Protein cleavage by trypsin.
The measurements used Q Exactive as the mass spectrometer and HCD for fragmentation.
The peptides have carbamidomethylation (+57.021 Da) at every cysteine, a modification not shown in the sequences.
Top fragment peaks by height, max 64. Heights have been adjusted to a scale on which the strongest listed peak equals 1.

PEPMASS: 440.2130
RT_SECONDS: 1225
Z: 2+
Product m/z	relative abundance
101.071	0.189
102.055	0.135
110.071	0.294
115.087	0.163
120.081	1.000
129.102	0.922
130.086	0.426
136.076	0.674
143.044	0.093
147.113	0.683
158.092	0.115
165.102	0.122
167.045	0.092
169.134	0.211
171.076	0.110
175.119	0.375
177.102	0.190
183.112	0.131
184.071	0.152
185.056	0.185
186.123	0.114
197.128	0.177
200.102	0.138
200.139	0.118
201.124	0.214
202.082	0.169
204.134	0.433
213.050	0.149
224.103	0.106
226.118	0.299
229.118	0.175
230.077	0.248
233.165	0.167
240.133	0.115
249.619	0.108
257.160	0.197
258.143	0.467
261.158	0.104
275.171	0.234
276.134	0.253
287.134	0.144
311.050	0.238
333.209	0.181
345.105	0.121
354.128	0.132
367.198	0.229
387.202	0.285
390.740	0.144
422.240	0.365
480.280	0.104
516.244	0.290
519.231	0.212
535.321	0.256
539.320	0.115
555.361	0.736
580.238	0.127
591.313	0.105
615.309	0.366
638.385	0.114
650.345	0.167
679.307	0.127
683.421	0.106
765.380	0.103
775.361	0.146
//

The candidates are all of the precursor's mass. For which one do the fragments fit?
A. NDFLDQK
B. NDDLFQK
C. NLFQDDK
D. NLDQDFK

B = NDDLFQK.

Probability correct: 0.99
Peak identities: 147.113 y_1, 275.171 y_2, 422.240 y_3, 535.321 y_4, 650.345 y_5, 765.380 y_6, 230.077 b_2, 345.105 b_3, 129.102 y_1-H2O, 130.086 y_1-NH3, 257.160 y_2-H2O, 258.143 y_2-NH3, 213.050 b_2-NH3, 202.082 a_2, 101.071 immonium Q, 120.081 immonium F